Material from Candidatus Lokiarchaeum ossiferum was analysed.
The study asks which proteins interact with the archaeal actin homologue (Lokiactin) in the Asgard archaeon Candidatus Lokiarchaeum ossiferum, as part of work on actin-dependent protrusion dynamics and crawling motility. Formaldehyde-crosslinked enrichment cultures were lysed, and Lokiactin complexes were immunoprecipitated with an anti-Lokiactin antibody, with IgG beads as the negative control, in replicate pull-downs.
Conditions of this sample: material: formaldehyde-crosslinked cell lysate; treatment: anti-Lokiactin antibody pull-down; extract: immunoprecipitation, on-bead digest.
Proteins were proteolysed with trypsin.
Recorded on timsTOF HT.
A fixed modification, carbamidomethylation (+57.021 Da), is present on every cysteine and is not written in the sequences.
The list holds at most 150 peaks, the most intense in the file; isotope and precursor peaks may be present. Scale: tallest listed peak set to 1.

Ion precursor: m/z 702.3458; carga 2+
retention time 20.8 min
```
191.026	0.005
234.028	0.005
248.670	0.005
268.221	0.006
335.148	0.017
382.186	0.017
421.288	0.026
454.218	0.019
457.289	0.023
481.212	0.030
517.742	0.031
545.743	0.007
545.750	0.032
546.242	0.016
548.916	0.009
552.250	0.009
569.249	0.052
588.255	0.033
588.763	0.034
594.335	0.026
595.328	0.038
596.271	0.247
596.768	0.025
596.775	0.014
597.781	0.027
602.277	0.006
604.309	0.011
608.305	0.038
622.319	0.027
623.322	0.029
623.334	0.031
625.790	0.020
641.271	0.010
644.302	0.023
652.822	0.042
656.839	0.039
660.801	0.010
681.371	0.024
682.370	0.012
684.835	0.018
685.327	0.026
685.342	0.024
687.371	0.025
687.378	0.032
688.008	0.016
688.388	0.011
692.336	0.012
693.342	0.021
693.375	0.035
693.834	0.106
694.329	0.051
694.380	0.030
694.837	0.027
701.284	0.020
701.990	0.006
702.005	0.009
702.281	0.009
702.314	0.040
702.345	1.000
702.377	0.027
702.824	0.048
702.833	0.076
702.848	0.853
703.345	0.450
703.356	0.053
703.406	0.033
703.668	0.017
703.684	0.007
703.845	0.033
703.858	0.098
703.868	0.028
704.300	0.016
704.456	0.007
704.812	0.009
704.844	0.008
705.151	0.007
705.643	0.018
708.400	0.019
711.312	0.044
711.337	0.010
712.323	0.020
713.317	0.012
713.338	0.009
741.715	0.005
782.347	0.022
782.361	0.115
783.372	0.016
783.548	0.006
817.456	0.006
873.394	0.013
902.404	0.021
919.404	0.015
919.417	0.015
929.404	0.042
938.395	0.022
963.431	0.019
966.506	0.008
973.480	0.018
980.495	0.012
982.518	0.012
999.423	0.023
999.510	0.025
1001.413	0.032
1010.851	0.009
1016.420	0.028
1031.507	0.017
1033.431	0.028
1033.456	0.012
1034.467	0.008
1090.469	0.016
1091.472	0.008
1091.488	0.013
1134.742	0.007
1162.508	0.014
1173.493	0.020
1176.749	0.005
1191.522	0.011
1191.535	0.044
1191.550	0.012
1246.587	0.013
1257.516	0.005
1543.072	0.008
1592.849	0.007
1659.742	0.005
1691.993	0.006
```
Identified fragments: 335.15: y(2) | 545.74: y(10)^2+ | 569.25: y(4) | 594.34: a(6) | 596.27: y(11)^2+ | 596.77: y(11)^2+ isotope | 596.78: y(11)^2+ isotope | 604.31: b(6)-H2O | 622.32: b(6) | 644.30: y(12)-NH3^2+ | 652.82: y(12)^2+ | 693.34: prec-H2O^2+ | 693.38: b(7) | 693.83: prec-NH3^2+ | 694.38: b(7) isotope | 702.35: prec^2+ | 711.31: y(6) | 782.36: y(7) | 902.40: y(8)-NH3 | 919.42: y(8) | 980.50: b(10)-H2O | 1016.42: y(9)-NH3 | 1033.46: y(9) | 1034.47: y(9) isotope | 1090.47: y(10) | 1091.47: y(10) isotope | 1191.54: y(11)
Leading candidate: VITGNHAAAYACR (0.99)
Calculated monoisotopic mass: 1402.6776 Da
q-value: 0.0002
Protein match: Ketoisovalerate oxidoreductase subunit VorA (NEF87_002289, A0ABY6HU73)
Protein positions: 6-18
Protein's organism: Candidatus Lokiarchaeum
Measured neutral mass: 1402.677 Da